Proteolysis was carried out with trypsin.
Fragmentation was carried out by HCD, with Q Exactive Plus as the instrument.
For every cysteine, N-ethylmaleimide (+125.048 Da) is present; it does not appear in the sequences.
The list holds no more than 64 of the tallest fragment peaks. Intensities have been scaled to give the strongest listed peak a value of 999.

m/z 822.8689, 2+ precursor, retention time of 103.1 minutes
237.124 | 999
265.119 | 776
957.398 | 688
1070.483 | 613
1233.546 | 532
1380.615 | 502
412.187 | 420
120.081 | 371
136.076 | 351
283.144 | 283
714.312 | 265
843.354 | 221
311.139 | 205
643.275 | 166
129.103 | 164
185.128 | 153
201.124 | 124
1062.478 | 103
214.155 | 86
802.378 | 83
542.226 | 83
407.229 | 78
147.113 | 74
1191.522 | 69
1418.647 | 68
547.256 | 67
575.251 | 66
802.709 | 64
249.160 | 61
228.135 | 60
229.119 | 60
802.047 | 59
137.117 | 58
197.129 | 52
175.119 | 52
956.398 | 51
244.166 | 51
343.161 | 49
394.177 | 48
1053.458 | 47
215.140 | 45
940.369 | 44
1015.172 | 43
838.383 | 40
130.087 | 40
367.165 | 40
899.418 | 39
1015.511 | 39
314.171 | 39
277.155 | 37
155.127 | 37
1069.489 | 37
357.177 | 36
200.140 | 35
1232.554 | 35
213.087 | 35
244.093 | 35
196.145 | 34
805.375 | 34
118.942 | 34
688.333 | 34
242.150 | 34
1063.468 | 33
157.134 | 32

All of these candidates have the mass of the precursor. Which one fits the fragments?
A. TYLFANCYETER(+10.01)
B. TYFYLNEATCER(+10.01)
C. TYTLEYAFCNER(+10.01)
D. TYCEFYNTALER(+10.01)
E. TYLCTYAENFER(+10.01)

Answer: B
Ion types: b and y; matched: 4 for A, 15 for B, 4 for C, 4 for D and 4 for E.

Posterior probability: 0.99
Interpreted peaks: 120.081: imm F; 136.076: imm Y; 185.128: y1; 200.140: LN-CO internal; 228.135: LN internal; 237.124: a2; 244.093: NE internal; 249.160: YL-CO internal; 265.119: b2; 277.155: YL internal; 283.144: YF-CO internal; 311.139: YF internal; 314.171: y2; 357.177: LNE internal; 394.177: b3-H2O; 412.187: b3; 542.226: y3; 547.256: a4; 575.251: b4; 643.275: y4; 688.333: b5; 714.312: y5; 802.378: b6; 843.354: y6; 940.369: y7-NH3; 957.398: y7; 1053.458: y8-NH3; 1070.483: y8; 1233.546: y9; 1380.615: y10